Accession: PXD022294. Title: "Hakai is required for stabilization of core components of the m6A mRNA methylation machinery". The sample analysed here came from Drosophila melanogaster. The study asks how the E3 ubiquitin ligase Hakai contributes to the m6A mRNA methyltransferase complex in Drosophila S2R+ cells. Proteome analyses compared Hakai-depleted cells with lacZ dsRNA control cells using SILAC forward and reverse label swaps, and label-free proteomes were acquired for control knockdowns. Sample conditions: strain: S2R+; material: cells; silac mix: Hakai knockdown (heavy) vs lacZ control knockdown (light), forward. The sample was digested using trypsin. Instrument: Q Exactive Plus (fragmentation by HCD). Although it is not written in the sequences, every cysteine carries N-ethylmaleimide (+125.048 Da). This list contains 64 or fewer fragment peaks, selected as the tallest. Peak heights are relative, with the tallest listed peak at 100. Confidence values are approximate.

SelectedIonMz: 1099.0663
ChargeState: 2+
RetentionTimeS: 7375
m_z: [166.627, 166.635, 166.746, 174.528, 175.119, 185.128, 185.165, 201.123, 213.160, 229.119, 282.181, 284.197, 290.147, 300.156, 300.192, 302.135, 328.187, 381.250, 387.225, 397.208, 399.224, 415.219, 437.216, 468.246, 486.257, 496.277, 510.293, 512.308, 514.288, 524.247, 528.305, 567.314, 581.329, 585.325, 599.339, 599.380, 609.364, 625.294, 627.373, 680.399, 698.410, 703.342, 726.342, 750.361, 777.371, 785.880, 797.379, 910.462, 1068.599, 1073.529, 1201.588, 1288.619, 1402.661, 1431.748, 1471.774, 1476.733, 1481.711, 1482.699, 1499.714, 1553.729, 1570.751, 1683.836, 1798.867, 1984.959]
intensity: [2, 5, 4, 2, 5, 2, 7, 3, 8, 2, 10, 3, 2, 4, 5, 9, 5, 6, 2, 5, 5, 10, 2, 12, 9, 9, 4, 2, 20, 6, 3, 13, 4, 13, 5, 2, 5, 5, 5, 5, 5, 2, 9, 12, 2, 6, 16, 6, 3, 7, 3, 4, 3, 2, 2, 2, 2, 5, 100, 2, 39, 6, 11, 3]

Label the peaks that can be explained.
175.119 y1
185.128 internal IA
185.165 a2
201.123 internal IS
213.160 b2
229.119 internal DI
282.181 b3-H2O
290.147 y2
300.156 internal DIA
300.192 b3
302.135 internal SVD
328.187 internal VDI
381.250 b4-H2O
387.225 internal IATT
397.208 internal DIAP
399.224 internal VDIA
415.219 internal ISVD
437.216 y3
496.277 b5-H2O
514.288 b5
524.247 y4
599.380 a6
609.364 b6-H2O
625.294 y5
627.373 b6
680.399 b7-H2O
698.410 b7
703.342 internal PNSQYI
726.342 y6
750.361 y13²⁺
777.371 y14-NH3²⁺
785.880 y14²⁺
797.379 y7
910.462 y8
1073.529 y9
1201.588 y10
1288.619 y11
1402.661 y12
1471.774 b14
1481.711 y13-H2O
1482.699 y13-NH3
1499.714 y13
1553.729 y14-NH3
1570.751 y14
1683.836 y15
1798.867 y16
1984.959 y18

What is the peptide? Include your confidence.
VISVDIAPNSQYIATTSFDR
Confidence in the match: 99%
Next best: none

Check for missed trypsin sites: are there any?
There are none.

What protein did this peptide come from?
SD09427p (U4-U6-60K, Q9VVI0), residues 525 to 544.

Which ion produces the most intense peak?
Ion y13 is the peak at m/z 1499.714: the last 13 residues (PNSQYIATTSFDR), charge 1+.

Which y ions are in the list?
y1, y2, y3, y4, y5, y6, y7, y8, y9, y10, y11, y12, y13, y14, y15, y16 and y18.